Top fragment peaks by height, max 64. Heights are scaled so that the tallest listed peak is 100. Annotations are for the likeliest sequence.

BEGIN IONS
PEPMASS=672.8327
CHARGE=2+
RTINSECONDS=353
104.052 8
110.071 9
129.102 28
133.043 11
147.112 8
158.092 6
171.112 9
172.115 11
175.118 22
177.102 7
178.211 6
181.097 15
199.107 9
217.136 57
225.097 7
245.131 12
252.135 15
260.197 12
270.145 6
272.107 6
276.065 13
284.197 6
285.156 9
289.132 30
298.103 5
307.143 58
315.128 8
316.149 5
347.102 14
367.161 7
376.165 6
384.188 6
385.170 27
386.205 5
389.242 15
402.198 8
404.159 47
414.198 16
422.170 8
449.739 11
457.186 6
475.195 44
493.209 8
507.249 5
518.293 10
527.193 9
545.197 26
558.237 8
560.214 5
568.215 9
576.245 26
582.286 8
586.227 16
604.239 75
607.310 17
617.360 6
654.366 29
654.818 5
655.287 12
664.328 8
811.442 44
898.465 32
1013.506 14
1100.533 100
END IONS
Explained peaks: Imm-M (104.052), Imm-H (110.071), y1-NH3 (158.092), y1 (175.118), a2 (217.136), b2 (245.131), internal LSD (316.149), y8^2+ (449.739), y9^2+ (507.249), y4 (518.293), y11^2+ (607.310), y5 (617.360), y7 (811.442), y8 (898.465), y9 (1013.506), y10 (1100.533)
Peptide matches:
1) MLSDSHGVETIR (99%)
Molecular formula: C55H93N17O20S
Calculated mass: 1343.6503 Da
Error: +0.4 ppm
Matched intensity: 33%
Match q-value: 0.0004
Observed mass: 1343.651 Da

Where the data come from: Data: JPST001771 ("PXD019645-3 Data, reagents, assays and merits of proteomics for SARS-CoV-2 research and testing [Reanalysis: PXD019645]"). The study provides deep proteomes of cell line models used in SARS-CoV-2 research (Calu-3, Caco-2, ACE2-transfected A549, Vero E6) and follows proteome changes upon SARS-CoV-2 infection of Vero E6 cells. It also builds spectral libraries for DIA and PRM assays of viral proteins. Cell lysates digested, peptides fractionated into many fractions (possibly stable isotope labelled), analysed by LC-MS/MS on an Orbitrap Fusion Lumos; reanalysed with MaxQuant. Sample details: material: cells. Digestion enzyme: trypsin. Run on Orbitrap Fusion Lumos.